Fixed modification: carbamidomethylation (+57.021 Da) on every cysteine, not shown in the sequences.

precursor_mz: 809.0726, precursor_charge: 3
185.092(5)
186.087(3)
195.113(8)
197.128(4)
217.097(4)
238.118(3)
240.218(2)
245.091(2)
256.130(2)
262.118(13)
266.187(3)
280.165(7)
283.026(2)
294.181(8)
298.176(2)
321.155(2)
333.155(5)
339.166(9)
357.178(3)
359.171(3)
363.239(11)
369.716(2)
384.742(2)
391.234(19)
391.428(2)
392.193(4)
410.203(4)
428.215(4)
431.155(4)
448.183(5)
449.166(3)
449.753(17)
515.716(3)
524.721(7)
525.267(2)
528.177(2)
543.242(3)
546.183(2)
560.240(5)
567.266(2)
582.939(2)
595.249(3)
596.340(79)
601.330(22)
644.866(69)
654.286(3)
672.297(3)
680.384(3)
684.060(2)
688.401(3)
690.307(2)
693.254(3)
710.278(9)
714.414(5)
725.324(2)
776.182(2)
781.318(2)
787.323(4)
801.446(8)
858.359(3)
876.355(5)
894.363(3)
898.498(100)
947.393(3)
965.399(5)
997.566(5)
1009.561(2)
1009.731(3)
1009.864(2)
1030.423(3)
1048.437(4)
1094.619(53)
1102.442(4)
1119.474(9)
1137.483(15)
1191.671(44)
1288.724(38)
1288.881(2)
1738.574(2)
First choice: FNADFDPSATAPPPVPSLPSIER
Probability correct: 99%
Runners-up: none in contention
Modifications: none; Molecular formula: C110H165N27O35; Calculated monoisotopic mass: 2424.1961 Da; Precursor error: -0.1 ppm; Neutral mass: 2424.196 Da
Labelled peaks:
185.092  internal PS
186.087  internal NA
195.113  internal PP
197.128  internal PV
238.118  internal PSA-18
245.091  b2-17
256.130  internal PSA
262.118  b2
280.165  internal PSL-18
294.181  internal PPV
298.176  internal PSL
333.155  b3
357.178  internal PSAT
391.234  internal PPPV
428.215  internal PSATA
431.155  b4-17
448.183  b4
449.166  internal ADFD
449.753  y8^2+
525.267  internal PSATAP
595.249  b5
596.340  y11^2+
601.330  y5
644.866  y12^2+
680.384  y13^2+
693.254  b6-17
710.278  b6
714.414  y6
801.446  y7
876.355  b8-18
894.363  b8
898.498  y8
947.393  b9-18
965.399  b9
997.566  y9
1048.437  b10-18
1094.619  y10
1119.474  b11-18
1137.483  b11
1191.671  y11
1288.724  y12

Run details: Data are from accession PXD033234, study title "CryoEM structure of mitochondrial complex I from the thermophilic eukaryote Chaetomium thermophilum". This one is from Thermochaetoides thermophila. Proteolytic enzyme: trypsin. The mass spectrometer used was Orbitrap Fusion Lumos, with HCD as the fragmentation method.